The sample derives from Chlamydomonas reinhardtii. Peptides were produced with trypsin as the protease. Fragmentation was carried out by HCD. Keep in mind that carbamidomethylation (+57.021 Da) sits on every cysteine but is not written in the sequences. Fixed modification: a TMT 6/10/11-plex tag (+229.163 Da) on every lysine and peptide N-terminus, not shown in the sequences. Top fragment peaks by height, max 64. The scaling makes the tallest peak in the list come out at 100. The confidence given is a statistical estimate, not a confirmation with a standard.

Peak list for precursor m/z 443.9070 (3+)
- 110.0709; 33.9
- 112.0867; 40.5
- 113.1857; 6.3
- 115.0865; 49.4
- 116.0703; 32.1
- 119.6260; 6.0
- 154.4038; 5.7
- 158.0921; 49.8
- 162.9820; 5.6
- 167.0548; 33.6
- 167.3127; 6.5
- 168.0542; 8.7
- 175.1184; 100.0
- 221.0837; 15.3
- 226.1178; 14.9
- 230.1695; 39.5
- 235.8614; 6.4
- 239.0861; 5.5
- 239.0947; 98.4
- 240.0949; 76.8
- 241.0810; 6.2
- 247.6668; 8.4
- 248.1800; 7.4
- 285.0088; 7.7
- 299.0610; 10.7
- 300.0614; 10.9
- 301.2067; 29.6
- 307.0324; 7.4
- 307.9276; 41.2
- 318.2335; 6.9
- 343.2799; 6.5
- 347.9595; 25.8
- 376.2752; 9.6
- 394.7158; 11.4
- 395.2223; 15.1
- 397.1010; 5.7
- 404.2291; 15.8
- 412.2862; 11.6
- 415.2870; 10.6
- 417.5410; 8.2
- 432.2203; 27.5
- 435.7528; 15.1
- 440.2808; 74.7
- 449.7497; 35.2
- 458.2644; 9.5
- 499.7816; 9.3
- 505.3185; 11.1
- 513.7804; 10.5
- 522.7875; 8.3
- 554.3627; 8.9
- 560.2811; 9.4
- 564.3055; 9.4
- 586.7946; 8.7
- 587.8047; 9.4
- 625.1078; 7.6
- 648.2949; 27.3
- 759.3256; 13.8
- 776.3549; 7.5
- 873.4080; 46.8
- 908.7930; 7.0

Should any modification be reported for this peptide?
No, none to report.

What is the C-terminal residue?
Arginine [R].

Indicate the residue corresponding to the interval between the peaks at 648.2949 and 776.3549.
The residue matching the gap of 128.0600 is glutamine (Q), residue mass 128.0586.

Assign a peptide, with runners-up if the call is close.
ARPQSEQER (high)

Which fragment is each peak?
y(1) 175.1184
y(3) 432.2203
y(5) 648.2949
y(6) 776.3549
y(7) 873.4080
b(1) 301.2067
b(3) 554.3627
b(6)^2 449.7497
b(7)^2 513.7804
y(1)-17 158.0921
y(6)-17 759.3256
b(2)-17 440.2808
immonium R-17 112.0867
tag ion 230.1695

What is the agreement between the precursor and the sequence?
We calculate m/z 443.9073, so the error is -0.6 ppm.